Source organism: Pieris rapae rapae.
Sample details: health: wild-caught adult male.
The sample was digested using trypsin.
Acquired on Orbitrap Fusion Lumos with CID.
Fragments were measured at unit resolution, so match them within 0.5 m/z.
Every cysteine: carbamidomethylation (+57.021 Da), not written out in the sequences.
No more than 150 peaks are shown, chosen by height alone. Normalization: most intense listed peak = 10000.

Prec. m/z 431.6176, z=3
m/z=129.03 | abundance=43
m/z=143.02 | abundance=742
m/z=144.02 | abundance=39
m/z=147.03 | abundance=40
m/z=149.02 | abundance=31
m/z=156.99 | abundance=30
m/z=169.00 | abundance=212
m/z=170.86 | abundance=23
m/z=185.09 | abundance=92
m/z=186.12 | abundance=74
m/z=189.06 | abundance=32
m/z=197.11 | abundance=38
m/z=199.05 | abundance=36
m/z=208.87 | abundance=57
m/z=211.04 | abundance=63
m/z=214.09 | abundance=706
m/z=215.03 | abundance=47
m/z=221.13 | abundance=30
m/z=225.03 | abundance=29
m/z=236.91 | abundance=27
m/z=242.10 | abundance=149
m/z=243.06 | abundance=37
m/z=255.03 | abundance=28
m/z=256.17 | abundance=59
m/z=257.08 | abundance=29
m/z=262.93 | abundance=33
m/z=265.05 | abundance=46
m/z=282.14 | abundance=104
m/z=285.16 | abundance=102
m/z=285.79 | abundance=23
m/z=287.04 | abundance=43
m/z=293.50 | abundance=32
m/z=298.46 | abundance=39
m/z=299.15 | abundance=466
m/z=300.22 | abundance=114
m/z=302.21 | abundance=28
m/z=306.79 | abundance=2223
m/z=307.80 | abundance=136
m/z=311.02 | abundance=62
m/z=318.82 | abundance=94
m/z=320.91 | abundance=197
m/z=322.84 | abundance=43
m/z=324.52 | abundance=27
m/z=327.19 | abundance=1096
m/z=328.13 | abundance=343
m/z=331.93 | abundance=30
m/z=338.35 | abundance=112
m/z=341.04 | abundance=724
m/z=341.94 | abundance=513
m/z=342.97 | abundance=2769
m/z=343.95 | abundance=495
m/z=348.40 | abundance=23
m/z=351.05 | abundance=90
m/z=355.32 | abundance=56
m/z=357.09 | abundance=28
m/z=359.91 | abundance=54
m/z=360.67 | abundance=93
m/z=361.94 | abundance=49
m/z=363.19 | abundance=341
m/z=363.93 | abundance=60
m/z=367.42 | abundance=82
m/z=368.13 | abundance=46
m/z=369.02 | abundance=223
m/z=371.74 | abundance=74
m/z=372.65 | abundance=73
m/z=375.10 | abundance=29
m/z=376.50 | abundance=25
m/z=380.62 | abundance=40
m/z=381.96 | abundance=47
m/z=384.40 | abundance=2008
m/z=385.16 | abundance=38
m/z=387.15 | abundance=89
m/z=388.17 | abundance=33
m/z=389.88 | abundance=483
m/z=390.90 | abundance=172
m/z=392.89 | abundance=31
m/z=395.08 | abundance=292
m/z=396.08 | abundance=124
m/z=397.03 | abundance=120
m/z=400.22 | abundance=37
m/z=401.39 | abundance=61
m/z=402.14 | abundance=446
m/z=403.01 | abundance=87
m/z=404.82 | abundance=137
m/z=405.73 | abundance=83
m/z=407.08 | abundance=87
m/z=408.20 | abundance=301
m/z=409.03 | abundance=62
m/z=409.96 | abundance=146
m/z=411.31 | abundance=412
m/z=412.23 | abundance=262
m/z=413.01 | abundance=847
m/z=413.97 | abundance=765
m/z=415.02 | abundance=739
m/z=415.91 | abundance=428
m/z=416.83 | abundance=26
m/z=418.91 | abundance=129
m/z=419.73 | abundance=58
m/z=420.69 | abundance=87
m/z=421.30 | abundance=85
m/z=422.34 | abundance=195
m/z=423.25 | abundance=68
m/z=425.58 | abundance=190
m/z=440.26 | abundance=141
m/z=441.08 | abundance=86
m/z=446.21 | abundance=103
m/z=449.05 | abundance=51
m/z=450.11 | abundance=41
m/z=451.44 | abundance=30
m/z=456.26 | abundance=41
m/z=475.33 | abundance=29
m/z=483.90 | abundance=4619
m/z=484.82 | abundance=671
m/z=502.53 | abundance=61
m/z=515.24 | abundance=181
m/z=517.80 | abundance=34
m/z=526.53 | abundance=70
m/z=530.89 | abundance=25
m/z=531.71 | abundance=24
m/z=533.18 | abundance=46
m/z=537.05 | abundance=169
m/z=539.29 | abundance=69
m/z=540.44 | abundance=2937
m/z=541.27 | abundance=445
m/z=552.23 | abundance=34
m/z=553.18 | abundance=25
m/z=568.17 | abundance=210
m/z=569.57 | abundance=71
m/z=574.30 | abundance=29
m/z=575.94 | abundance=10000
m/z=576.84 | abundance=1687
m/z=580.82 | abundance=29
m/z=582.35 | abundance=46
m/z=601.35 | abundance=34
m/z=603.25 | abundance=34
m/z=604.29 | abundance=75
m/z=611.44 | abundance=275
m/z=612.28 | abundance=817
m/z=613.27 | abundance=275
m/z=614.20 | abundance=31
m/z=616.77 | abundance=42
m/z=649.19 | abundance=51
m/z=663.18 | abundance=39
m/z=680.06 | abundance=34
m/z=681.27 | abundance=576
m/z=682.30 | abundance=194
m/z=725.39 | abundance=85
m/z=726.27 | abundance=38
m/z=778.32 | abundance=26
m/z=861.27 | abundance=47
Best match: AAALLKLPINIR (0.99)
Mods: none | Monoisotopic mass: 1291.8340 Da | Error: -2.3 ppm | Share of listed intensity explained: 60% | Backbone bonds with an ion: 8 of 11 | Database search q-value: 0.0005
Fragment matches:
y_10++: 575.94
y_8++: 483.90
y_9++: 540.44
y_5++: 306.79
y_10+++: 384.40
b_4+: 327.19
y_5+: 612.28
b_2+: 143.02
b_3+: 214.09
b_7+: 681.27
b_8++: 389.88
a_4+: 299.15
y_3+: 402.14
y_6++: 363.19
y_11++: 611.44
y_5+ M+1: 613.27
b_6+: 568.17
b_7+ M+1: 682.30
y_3+ M+1: 403.01